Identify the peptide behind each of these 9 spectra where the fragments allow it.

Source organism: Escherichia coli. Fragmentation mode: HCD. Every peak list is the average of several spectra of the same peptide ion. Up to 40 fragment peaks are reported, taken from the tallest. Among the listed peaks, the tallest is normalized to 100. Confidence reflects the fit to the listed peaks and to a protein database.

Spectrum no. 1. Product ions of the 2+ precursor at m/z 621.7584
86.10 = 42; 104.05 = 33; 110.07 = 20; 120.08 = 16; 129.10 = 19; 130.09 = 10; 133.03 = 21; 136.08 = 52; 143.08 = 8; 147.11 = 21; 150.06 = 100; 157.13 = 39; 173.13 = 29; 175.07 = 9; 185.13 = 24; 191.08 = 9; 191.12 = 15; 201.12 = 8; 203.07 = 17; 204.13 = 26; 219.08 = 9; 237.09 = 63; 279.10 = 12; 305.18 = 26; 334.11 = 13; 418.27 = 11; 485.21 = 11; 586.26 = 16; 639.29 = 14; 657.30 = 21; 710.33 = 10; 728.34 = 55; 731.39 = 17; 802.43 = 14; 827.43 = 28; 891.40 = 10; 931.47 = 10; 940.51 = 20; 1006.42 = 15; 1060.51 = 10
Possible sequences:
1. AFEHTAAYDSM 99%
Mods: none
Molecular formula: C54H75N13O19S
Intensity explained: 58%
Protein: Bifunctional purine biosynthesis protein PurH (purH, P15639)
Taxon: Escherichia coli
Stretches of unproven order: A1-H4
Peak annotations: y1 +M = 150.06, y2 +S = 237.09, b4 = 485.21, b5 +T = 586.26, b6 +A = 657.30, b7 +A = 728.34, b8 +Y = 891.40, b9 +D = 1006.42, y2-H2O = 219.08, y3-H2O = 334.11, b6-H2O = 639.29, b7-H2O = 710.33, a2 = 191.12, internal AA = 143.08, internal DS-CO = 175.07, internal DS = 203.07, internal YD = 279.10, immonium M = 104.05, immonium H = 110.07, immonium F = 120.08, immonium Y = 136.08

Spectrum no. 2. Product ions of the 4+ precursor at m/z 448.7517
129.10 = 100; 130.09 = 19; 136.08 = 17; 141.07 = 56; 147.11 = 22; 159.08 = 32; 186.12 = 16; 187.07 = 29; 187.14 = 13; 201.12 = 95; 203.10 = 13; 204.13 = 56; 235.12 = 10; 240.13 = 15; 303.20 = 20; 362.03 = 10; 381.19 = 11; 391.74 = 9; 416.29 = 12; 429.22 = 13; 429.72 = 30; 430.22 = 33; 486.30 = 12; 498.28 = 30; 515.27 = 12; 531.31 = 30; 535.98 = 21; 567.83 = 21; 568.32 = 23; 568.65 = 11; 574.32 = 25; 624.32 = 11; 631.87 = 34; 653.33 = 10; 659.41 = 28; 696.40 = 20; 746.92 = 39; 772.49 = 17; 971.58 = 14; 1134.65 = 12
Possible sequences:
1. ADLTEKYAQIKDIVGK 99%
Mods: none
Molecular formula: C80H134N20O26
Intensity explained: 65%
Protein: 5-methyltetrahydropteroyltriglutamate--homocysteine methyltransferase (metE, P25665)
Taxon: Escherichia coli
Stretches of unproven order: A8-Q9
Peak annotations: y1 +K = 147.11, y2 +G = 204.13, y3 +V = 303.20, y4 +I = 416.29, y5 +D = 531.31, y6 +K = 659.41, y7 +I = 772.49, y9 +AQ = 971.58, y9^2+ = 486.30, y10 +Y = 1134.65, y10^2+ = 567.83, y11^2+ +K = 631.87, y12^2+ +E = 696.40, y13^2+ +T = 746.92, y13^3+ = 498.28, y14^3+ +L = 535.98, y15^3+ +D = 574.32, b2 +AD = 187.07, y1-H2O = 129.10, y1-NH3 = 130.09, y2-H2O = 186.12, a2 = 159.08, immonium Y = 136.08, y10^2+ iso1 = 568.32

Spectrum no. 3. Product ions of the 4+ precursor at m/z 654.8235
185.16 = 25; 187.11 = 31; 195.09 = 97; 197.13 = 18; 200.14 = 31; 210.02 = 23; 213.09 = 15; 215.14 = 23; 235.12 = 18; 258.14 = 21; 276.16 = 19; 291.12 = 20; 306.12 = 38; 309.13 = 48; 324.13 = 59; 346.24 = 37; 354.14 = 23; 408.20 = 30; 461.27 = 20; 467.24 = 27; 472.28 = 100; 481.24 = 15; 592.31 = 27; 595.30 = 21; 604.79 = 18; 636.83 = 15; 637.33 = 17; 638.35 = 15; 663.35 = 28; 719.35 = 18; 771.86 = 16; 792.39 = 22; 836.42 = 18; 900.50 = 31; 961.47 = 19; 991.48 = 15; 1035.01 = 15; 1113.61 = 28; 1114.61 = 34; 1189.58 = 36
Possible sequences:
1. ADHPKPDSLISEHPTAQEAMDAKK 90%
Mods: none
Molecular formula: C111H178N32O39S
Intensity explained: 35%
Protein: Uncharacterized protein YaiA (yaiA, P0AAN5)
Taxon: Escherichia coli
Stretches of unproven order: A1-H3, P4-L9, S11-H13, P14-T15, A16-Q17, A22-K24
Peak annotations: y3 +AKK = 346.24, y4 +D = 461.27, y5 +M = 592.31, y6 +A = 663.35, y7 +E = 792.39, y9 +AQ = 991.48, y11 +PT = 1189.58, y11^2+ = 595.30, y14^2+ +SEH = 771.86, b3 +ADH = 324.13, b9 = 961.47, b9^2+ = 481.24, b3-H2O = 306.12, internal SEH = 354.14, internal PKPDSL = 638.35

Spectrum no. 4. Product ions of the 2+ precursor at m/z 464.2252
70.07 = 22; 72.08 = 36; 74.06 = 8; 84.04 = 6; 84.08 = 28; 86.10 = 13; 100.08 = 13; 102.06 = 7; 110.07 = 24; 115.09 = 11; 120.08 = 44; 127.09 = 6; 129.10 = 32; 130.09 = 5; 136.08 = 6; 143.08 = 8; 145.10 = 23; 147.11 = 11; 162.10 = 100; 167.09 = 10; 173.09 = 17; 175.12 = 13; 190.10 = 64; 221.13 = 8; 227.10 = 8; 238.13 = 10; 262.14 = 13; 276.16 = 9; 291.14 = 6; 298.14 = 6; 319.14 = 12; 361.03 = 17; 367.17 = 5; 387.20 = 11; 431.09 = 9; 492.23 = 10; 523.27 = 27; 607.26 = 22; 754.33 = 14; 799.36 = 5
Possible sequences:
1. AAFDPHNR 90%
Mods: none
Molecular formula: C40H58N14O12
Intensity explained: 23%
Protein: D-2-hydroxyglutarate dehydrogenase (ydiJ, P77748)
Taxon: Escherichia coli
Stretches of unproven order: F3-D4, P5-N7
Peak annotations: y1 +R = 175.12, y4 +PHN = 523.27, y4^2+ = 262.14, b2 +AA = 143.08, a2 = 115.09, immonium P = 70.07, immonium H = 110.07, immonium F = 120.08

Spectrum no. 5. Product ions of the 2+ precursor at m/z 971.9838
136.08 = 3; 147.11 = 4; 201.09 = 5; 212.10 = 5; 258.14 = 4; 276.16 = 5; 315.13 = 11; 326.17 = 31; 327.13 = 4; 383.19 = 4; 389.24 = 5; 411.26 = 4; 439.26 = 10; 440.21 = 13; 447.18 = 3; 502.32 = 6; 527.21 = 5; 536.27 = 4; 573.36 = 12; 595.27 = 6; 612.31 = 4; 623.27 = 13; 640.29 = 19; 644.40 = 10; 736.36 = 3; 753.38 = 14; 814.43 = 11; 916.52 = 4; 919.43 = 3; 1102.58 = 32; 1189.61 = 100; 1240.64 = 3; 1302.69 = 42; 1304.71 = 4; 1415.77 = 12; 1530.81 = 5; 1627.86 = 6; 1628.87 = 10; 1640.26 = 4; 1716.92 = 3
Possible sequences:
1. AEN[Deamidated]PDLISGENSAAALLEK 99%
Mods: deamidation on N3
Molecular formula: C82H135N21O33
Intensity explained: 74%
Protein: Type I restriction enzyme EcoKI specificity subunit (hsdS, P05719)
Taxon: Escherichia coli
Stretches of unproven order: A1-E2, G9-E10, N11-A13
Peak annotations: y1 +K = 147.11, y2 +E = 276.16, y3 +L = 389.24, y4 +L = 502.32, y5 +A = 573.36, y6 +A = 644.40, y9 +NSA = 916.52, y11 +GE = 1102.58, y12 +S = 1189.61, y13 +I = 1302.69, y14 +L = 1415.77, y15 +D = 1530.81, y16 +P = 1627.86, y16^2+ = 814.43, b2 +AE = 201.09, y2-H2O = 258.14, b6-H2O = 623.27, b7-H2O = 736.36, internal PDL = 326.17, internal PDLI = 439.26, y16 iso1 = 1628.87

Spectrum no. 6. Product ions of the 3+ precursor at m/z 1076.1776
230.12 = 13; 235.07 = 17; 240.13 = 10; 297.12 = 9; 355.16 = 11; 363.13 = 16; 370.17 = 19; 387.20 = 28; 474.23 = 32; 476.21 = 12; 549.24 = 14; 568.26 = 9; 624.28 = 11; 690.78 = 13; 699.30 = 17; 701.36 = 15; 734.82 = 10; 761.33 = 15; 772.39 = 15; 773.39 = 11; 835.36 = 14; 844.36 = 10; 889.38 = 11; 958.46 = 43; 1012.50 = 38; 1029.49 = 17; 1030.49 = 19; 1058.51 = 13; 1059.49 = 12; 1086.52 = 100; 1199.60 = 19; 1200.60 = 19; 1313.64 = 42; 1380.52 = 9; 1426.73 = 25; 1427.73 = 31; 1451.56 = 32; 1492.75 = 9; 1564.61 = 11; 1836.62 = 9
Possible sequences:
1. AMAPSNTSHFEANNNTIINIGAGEANISPDR 90%
Mods: none
Molecular formula: C134H212N42O49S
Intensity explained: 60%
Stretches of unproven order: A1-T16, G23-E24, N26-I27, P29-R31
Peak annotations: y3 +PDR = 387.20, y4 +S = 474.23, y6 +NI = 701.36, y7 +A = 772.39, y9 +GE = 958.46, y10 +A = 1029.49, y11 +G = 1086.52, y12 +I = 1199.60, y13 +N = 1313.64, y14 +I = 1426.73, b16^2+ = 844.36, y3-NH3 = 370.17, b16-H2O^2+ = 835.36, internal PSNTSH = 624.28, y7 iso1 = 773.39, y10 iso1 = 1030.49, y12 iso1 = 1200.60, y14 iso1 = 1427.73

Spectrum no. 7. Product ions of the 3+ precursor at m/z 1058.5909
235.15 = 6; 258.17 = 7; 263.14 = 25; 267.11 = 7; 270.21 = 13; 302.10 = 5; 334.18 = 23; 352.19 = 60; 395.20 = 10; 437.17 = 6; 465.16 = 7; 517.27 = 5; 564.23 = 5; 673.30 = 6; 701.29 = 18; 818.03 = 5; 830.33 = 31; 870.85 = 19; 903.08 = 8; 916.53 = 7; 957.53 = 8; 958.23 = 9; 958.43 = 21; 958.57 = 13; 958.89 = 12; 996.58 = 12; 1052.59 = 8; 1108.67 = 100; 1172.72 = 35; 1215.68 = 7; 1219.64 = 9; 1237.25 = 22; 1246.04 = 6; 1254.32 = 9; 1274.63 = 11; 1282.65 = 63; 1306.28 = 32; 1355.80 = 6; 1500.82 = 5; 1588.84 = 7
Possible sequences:
1. ADDYVHEKPWQGIGVGAAVGLVLGLLLARR 90%
Mods: none
Molecular formula: C145H233N41O39
Intensity explained: 56%
Protein: Protein ElaB (elaB, P0AEH5)
Taxon: Escherichia coli
Stretches of unproven order: A1-D2, P9-Q11, G12-I13, G14-R30
Peak annotations: y17^2+ = 818.03, y19^2+ +GI = 903.08, y22^2+ +PWQ = 1108.67, y23^2+ +K = 1172.72, y24^2+ +E = 1237.25, y27^3+ +YVH = 958.23, y28^3+ +D = 996.58, b3 +ADD = 302.10, b4 +Y = 465.16, b5 +V = 564.23, b6 +H = 701.29, b7 +E = 830.33, b8 +K = 958.43, a4 = 437.17, a6 = 673.30, precursor-H2O^3+ = 1052.59, internal YV-CO = 235.15, internal YV = 263.14, internal HE = 267.11, internal HEK = 395.20, y27^3+ iso1 = 958.57, y27^3+ iso2 = 958.89

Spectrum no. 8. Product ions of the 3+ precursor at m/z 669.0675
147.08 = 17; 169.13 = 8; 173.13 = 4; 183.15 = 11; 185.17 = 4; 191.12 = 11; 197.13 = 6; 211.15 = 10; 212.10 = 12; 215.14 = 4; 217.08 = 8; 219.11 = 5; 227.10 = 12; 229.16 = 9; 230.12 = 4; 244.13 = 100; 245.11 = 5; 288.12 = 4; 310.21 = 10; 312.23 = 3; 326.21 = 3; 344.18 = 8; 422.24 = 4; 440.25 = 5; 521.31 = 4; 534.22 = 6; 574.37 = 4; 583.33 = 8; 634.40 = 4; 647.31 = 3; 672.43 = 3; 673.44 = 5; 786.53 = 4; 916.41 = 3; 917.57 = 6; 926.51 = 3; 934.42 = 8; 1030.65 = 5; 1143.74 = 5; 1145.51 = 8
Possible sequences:
1. AFTTQLTVLLMLVAKLSR 90%
Mods: none
Molecular formula: C92H161N23O24S
Intensity explained: 22%
Protein: Glutamine--fructose-6-phosphate aminotransferase [isomerizing] (glmS, P17169)
Taxon: Escherichia coli
Stretches of unproven order: A1-F2, T3-L6, T7-V8, A14-R18
Peak annotations: y5 = 574.37, y6 +V = 673.44, y7 +L = 786.53, y8 +M = 917.57, y9 +L = 1030.65, y10 +L = 1143.74, y12^2+ +TV = 672.43, b2 +AF = 219.11, a2 = 191.12, internal LT-H2O = 197.13, internal TQ-H2O = 212.10, internal LT = 215.14, internal TQ = 230.12

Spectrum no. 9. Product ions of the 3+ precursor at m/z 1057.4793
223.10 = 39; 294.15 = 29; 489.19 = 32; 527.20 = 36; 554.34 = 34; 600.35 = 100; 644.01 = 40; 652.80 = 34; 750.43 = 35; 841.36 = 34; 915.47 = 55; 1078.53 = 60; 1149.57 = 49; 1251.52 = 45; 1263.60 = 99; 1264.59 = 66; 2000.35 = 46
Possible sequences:
1. ADAAFDNRDKC[Carbamidomethyl]EQSANIN[Deamidated]AYWEPNTLR 25%
2. ADAAFDN[Deamidated]RDKC[Carbamidomethyl]EQSANINAYWEPNTLR 20%
3. ADAAFDNRDKC[Carbamidomethyl]EQSAN[Deamidated]INAYWEPNTLR 10%
These differ only in where the modification sits.
Peak annotations for the first candidate: y5 = 600.35, y7 +WE = 915.47, y8 +Y = 1078.53, y9 +A = 1149.57, y10 +N[Deamidated] = 1264.59